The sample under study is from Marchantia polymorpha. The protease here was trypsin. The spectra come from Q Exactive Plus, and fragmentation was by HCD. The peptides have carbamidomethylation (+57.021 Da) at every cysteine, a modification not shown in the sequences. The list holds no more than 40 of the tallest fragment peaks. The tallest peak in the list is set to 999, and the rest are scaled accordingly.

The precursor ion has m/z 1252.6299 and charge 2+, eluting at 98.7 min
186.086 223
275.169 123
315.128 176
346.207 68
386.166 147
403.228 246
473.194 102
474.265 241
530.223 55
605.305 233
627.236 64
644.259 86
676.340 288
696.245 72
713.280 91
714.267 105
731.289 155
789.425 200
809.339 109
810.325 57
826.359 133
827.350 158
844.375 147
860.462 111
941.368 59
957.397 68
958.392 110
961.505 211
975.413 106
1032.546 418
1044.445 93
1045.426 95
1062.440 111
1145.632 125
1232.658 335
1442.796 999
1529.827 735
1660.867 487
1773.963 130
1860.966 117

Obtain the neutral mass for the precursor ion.
The expression (m/z − 1.00728) × 2 evaluates to 2503.245 Da.

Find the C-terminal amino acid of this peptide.
That is lysine (K).

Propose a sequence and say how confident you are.
NAEASGNSLMSPISIATALAMAGAGAK - 0.99

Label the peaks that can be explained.
b2 186.086; y3 275.169; b3 315.128; y4 346.207; b4 386.166; y5 403.228; b5 473.194; y6 474.265; b6 530.223; y7 605.305; b7-NH3 627.236; b7 644.259; y8 676.340; b8-H2O 713.280; b8-NH3 714.267; b8 731.289; y9 789.425; b9-H2O 826.359; b9-NH3 827.350; b9 844.375; y10 860.462; b10-H2O 957.397; b10-NH3 958.392; y11 961.505; b10 975.413; y12 1032.546; b11-H2O 1044.445; b11-NH3 1045.426; b11 1062.440; y13 1145.632; y14 1232.658; y16 1442.796; y17 1529.827; y18 1660.867; y19 1773.963; y20 1860.966

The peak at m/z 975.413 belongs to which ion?
mz=975.413; ion=b10; description=the first 10 residues (NAEASGNSLM), charge 1+

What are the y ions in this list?
y3, y4, y5, y6, y7, y8, y9, y10, y11, y12, y13, y14, y16, y17, y18, y19 and y20.

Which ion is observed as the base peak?
m/z 1442.796 is identified as y16, representing the last 16 residues (PISIATALAMAGAGAK), charge 1+.

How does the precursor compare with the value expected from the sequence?
The m/z should be 1252.6278 in theory, so the error is +1.7 ppm.